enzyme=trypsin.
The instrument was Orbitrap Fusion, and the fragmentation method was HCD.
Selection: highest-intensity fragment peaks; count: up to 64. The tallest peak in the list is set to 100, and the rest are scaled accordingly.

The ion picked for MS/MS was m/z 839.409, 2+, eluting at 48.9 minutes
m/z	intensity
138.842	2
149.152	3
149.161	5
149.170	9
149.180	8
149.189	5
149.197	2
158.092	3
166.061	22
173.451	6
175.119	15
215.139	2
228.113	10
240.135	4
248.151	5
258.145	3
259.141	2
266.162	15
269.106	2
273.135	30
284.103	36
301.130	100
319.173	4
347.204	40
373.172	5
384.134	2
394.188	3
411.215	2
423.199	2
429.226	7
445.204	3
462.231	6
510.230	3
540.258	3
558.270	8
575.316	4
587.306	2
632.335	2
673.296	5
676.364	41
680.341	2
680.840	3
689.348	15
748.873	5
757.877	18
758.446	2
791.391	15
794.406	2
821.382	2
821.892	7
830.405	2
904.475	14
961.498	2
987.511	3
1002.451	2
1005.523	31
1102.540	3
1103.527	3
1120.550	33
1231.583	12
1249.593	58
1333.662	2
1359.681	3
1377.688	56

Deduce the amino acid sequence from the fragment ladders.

The precursor is at m/z 839.409, its charge is 2+, and its neutral mass is 1676.803 Da.

y fragments, read from the C-terminus, starting with one water and one proton (19.018):
y1 175.119: +156.101 = R
y3 347.204: +172.085 = a mass that would fit A + T
y4 462.231: +115.027 = D
y5 575.316: +113.085 = L/I
y6 676.364: +101.048 = T
y7 791.391: +115.027 = D
y8 904.475: +113.084 = L/I
y9 1005.523: +101.048 = T
y10 1120.550: +115.027 = D
y11 1249.593: +129.043 = E
y12 1377.688: +128.095 = K
From: last y ion; to: whole peptide (MH+); difference: 300.12 = a mass that would fit H + Y, or N + W

With a proton (1.007) as the starting point, the b ladder from the N-terminus reads:
b2 301.130: +300.123 = a mass that would fit H + Y, or N + W
b3 429.226: +128.096 = K
b4 558.270: +129.044 = E
b5 673.296: +115.026 = D
b(n) 1002.451: +329.155 = unidentified residues

Reading, N- to C-terminus: {300.123}KEDTLDTLD{172.085}R (unresolved stretches are given as masses). Each L may be isoleucine.

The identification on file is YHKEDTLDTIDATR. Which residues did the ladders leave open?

YH weighs 300.122, for the gap of 300.123.
AT weighs 172.085, for the gap of 172.085.
Whole peptide: calculated 1676.801 Da, measured 1676.803.

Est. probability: 0.99
Annotation:
158.092,y1-NH3
175.119,y1
215.139,internal-TL
240.135,internal-KE-H2O
258.145,internal-KE
259.141,y2-NH3
266.162,internal-HK
273.135,a2
301.130,b2
347.204,y3
373.172,internal-KED
411.215,b3-H2O
429.226,b3
445.204,y4-NH3
462.231,y4
510.230,internal-HKED
540.258,b4-H2O
558.270,b4
575.316,y5
673.296,b5
676.364,y6
680.341,y12-H2O^2
680.840,y12-NH3^2
689.348,y12^2
748.873,y13-H2O^2
757.877,y13^2
791.391,y7
830.405,p-H2O^2
904.475,y8
987.511,y9-H2O
1002.451,b8
1005.523,y9
1102.540,y10-H2O
1103.527,y10-NH3
1120.550,y10
1231.583,y11-H2O
1249.593,y11
1359.681,y12-H2O
1377.688,y12